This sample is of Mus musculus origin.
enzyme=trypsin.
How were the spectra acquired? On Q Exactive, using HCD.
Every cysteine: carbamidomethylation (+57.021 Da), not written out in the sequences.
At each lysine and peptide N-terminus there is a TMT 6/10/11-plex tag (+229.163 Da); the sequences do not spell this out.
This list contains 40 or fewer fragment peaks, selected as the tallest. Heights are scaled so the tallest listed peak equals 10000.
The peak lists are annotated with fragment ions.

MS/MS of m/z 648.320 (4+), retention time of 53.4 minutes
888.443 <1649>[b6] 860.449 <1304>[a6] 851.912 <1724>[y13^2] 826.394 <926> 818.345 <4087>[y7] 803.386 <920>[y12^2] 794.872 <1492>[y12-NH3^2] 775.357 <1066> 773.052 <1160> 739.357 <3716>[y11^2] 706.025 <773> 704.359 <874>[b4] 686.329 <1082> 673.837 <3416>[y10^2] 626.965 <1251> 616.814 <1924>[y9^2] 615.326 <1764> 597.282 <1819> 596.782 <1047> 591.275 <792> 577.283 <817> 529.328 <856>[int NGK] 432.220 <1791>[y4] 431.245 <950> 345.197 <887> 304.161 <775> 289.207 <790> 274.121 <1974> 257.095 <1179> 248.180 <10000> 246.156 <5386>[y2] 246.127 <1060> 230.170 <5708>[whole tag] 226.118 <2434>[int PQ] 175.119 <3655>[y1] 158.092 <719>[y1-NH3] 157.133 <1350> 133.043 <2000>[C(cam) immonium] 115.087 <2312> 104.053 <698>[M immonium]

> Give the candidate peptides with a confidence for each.
* LCNSPSPQMNGKPCEGEAR [99%]

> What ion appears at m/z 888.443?
m/z 888.443 is assigned as b6, that is, the first 6 residues (LCNSPS), charge 1+.